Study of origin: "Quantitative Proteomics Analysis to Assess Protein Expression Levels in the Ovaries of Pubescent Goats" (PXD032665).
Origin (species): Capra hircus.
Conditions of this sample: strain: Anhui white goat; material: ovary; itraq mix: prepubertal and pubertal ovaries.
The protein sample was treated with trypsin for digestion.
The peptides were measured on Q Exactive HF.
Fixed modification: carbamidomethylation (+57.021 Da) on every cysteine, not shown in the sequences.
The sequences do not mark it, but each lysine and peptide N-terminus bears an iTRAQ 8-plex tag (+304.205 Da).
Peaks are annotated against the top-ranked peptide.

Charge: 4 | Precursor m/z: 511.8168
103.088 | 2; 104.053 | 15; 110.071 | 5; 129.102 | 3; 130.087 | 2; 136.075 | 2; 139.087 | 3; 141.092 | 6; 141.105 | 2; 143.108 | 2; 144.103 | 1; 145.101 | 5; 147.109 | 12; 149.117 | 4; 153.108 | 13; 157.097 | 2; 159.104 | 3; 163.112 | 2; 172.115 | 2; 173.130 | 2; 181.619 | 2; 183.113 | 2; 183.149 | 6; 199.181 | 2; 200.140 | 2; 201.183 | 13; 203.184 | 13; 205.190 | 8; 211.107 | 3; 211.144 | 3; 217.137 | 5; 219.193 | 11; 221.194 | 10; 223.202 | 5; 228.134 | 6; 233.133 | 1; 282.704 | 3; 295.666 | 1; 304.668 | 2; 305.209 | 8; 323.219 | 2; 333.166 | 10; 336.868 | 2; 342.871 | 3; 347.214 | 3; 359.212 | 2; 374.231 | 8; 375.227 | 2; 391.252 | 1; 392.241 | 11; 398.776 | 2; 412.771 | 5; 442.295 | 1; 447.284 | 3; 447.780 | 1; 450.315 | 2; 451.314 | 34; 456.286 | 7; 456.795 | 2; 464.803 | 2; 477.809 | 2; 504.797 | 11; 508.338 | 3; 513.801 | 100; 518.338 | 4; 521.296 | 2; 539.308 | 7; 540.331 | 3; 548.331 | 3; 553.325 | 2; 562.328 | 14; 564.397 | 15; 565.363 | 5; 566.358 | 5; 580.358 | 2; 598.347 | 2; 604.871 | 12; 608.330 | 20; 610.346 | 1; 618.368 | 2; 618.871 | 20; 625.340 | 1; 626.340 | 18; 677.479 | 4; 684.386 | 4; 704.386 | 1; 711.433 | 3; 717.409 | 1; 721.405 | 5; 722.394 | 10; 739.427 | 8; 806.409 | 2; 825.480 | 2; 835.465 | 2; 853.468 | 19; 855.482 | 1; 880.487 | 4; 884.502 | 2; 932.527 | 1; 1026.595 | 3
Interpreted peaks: 451.314 is y1 +K, 564.397 is y2 +L, 282.704 is y2++, 677.479 is y3 +L, 392.241 is b1 +S, 412.771 is b2++ +K, 456.286 is b3++ +S, 1026.595 is b4 +D, 513.801 is b4++, 562.328 is b5++ +P, 618.871 is b6++ +I, 684.386 is b7++ +M, 447.284 is b3-H2O++, 447.780 is b3-NH3++, 504.797 is b4-H2O++, 553.325 is b5-H2O++, 183.149 is int PI-CO, 211.144 is int PI, 104.053 is M immonium, 305.209 is intact tag
First choice: SKSDPIMLLK
Confidence: 99%
Formula: C71[13C]21H162N21[15N]3O24S
Intensity explained: 43%
Cleavages seen: 9 of 9
Neutral mass: 2043.238 Da